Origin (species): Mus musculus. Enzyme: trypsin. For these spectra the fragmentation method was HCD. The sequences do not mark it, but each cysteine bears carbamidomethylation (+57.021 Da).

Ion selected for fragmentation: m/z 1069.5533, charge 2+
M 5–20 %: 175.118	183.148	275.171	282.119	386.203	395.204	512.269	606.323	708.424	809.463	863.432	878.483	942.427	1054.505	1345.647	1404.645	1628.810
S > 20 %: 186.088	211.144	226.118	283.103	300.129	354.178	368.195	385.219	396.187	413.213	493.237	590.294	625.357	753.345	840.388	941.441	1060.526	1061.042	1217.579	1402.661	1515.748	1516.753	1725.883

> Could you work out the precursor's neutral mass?
Result 2137.092 Da; calc: (m/z − 1.00728) × 2.

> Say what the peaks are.
int LP-CO 183.148 | b2 186.088 | int LP 211.144 | y2 275.171 | b3-H2O 282.119 | b3-NH3 283.103 | b3 300.129 | a4 385.219 | y3-H2O 386.203 | b4-H2O 395.204 | b4-NH3 396.187 | b4 413.213 | b5-NH3 493.237 | y4 590.294 | b6-NH3 606.323 | y5 753.345 | y6 840.388 | y14(2+) 863.432 | y7 941.441 | y8 1054.505 | precursor-H2O(2+) 1060.526 | precursor-NH3(2+) 1061.042 | y9 1217.579 | y10 1345.647 | y11 1402.661 | y12 1515.748 | y12 M+1 1516.753 | y13 1628.810 | y14 1725.883

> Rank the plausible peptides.
QGNLPLLGQYLTSYWEQK (near certain, 99%)

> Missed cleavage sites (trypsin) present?
Zero.

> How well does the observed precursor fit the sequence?
m/z (calc) = 1069.5495; error = +3.6 ppm.

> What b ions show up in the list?
b2, b3 and b4.